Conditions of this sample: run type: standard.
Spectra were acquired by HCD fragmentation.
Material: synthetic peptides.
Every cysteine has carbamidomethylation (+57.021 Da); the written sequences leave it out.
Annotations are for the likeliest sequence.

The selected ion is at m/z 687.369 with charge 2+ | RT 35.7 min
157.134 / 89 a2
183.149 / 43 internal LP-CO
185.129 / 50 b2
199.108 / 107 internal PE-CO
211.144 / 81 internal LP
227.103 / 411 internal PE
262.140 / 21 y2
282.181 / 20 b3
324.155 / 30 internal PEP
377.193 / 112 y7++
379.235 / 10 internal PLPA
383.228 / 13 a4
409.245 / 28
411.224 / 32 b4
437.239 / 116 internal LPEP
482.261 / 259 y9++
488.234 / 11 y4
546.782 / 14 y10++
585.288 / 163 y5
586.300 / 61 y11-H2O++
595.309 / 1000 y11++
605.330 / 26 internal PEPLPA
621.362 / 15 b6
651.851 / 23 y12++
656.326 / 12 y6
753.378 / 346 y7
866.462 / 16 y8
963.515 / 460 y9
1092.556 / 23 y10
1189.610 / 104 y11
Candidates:
  ALPEPLPAPPEDK - 99%
PTMs: none
Formula: C63H100N14O20
Observed mass: 1372.723 Da
Residues the ladder does not order: P10-E11, D12-K13